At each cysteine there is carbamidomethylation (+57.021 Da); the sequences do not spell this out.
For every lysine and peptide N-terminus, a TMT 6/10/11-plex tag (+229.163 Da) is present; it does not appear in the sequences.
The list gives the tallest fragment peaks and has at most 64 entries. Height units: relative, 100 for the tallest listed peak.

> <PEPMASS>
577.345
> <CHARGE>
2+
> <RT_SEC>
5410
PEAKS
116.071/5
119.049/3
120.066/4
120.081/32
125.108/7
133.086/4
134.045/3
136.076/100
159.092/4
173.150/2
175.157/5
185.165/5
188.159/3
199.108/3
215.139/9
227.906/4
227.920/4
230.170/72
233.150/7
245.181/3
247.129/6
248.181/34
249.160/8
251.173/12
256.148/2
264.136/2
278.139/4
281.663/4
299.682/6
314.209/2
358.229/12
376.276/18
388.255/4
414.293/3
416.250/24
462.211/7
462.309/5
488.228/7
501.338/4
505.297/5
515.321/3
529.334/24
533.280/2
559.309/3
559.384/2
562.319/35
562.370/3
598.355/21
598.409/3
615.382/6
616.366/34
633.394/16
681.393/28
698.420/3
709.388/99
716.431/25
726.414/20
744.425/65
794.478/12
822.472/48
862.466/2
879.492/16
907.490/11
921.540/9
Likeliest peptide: QFGFIVLT
How sure: 99%
Modified residues: only the fixed ones
Explained intensity: 40%
Backbone bonds with an ion: 7 of 7
Protein's organism: Homo sapiens
Order not fixed by the main ion series: none
Peak labels:
| m/z | ion |
|---|---|
| 120.066 | y1 |
| 120.081 | immonium F |
| 215.139 | y2-H2O |
| 230.170 | whole tag |
| 233.150 | y2 |
| 314.209 | y3-H2O |
| 358.229 | b1 |
| 505.297 | b2 |
| 562.319 | b3 |
| 681.393 | a4 |
| 709.388 | b4 |
| 794.478 | a5 |
| 822.472 | b5 |
| 921.540 | b6 |

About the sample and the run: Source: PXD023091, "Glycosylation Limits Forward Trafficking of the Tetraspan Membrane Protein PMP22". Taxonomy: Homo sapiens. Sample conditions: strain: HEK293; material: cell lysate; treatment: anti-myc co-immunoprecipitation (PMP22 bait); extract: anti-myc immunoprecipitate; method: TMT 6-plex, MudPIT LC-MS/MS. Proteolysis: trypsin. These are HCD spectra.